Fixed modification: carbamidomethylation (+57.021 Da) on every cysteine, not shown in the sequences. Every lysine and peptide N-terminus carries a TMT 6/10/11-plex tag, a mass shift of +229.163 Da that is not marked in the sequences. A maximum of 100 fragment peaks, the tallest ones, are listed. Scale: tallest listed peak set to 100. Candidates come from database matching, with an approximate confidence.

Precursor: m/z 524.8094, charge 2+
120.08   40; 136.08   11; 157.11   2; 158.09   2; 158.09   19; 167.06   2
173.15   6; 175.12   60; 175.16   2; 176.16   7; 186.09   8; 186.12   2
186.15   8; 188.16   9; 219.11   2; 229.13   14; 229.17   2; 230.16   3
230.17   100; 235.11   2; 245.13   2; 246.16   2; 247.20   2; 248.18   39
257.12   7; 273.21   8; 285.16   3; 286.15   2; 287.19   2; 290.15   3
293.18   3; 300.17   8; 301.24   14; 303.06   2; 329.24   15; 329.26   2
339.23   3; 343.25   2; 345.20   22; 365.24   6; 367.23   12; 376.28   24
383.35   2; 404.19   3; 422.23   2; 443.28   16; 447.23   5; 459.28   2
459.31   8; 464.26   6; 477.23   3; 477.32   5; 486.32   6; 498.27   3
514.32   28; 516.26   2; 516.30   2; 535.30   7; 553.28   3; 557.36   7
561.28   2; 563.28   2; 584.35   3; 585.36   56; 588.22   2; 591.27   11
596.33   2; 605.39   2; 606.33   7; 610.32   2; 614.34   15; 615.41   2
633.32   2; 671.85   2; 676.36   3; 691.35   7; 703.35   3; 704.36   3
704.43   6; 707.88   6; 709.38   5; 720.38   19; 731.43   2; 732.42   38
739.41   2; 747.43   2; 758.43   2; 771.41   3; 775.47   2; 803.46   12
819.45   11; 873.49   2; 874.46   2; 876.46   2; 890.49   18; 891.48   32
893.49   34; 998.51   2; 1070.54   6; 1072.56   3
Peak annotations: 120.08: immonium F; 157.11: y1-H2O; 158.09: y1-NH3; 175.12: y1; 186.09: internal NA; 219.11: internal AF; 229.13: y2-NH3; 230.17: whole tag; 246.16: y2; 257.12: internal NAA; 290.15: internal AAF; 300.17: y3-NH3; 301.24: a1; 329.24: b1; 404.19: internal NAAF; 443.28: b2; 447.23: y4-NH3; 464.26: y4; 486.32: a3; 514.32: b3; 516.30: p-NH3^2; 535.30: y5; 557.36: a4; 585.36: b4; 606.33: y6; 703.35: y7-NH3; 704.43: a5; 720.38: y7; 732.42: b5; 775.47: a6; 803.46: b6
Proposed peptide: VNAAFAAR
Certainty: confident, 99%
Other possibilities: none
Mods: only the fixed ones; Precursor mass error: +1.4 ppm; Backbone bonds with an ion: 7 of 7; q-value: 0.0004; Organism: Homo sapiens; Precursor neutral mass: 1047.604 Da; Order taken from the database: none

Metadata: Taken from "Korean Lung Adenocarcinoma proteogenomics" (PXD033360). Species: Homo sapiens. Experimental condition: material: lung tissue; clinical group: never-smoker lung adenocarcinoma without EGFR or ALK alteration; extract: tryptic peptides, high-pH reversed-phase fraction, global proteome; fraction: 6. Proteins were subjected to digestion with trypsin. Fragmentation was carried out by HCD, with Q Exactive as the instrument.